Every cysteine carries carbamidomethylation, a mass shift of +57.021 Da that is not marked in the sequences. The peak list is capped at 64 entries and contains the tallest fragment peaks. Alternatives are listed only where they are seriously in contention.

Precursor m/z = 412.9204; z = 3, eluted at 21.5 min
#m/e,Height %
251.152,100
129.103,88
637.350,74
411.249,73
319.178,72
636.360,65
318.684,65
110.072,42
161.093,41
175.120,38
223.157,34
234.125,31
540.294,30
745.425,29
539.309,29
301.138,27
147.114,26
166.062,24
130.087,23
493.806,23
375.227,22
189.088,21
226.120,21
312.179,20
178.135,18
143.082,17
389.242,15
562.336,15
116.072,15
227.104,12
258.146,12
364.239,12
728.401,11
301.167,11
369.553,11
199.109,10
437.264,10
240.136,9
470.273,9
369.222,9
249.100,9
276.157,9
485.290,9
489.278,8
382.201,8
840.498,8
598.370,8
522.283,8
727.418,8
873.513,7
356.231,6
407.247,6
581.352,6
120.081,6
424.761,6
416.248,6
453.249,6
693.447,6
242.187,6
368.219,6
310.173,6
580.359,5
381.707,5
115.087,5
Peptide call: LHLKNNKLEK, very high
Calculated mass: 1235.7350 Da; Share of listed intensity explained: 38%; Bonds covered: 7 of 9
Assigned peaks: Imm-H 110.072; y1-H2O+ 129.103; y1-NH3+ 130.087; y1+ 147.114; a2+ 223.157; b2+ 251.152; y2-H2O+ 258.146; y2+ 276.157; int LKN 356.231; b3+ 364.239; y9+++ 375.227; y3+ 389.242; p-NH3+++ 407.247; b7-NH3++ 416.248; b7++ 424.761; y7++ 437.264; int LKNN 470.273; y8-NH3++ 485.290; y8++ 493.806; y9++ 562.336; y6-H2O+ 727.418; y6-NH3+ 728.401; y6+ 745.425; y7+ 873.513

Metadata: The sample originates from Homo sapiens. The protein sample was treated with trypsin for digestion. The method of fragmentation was HCD.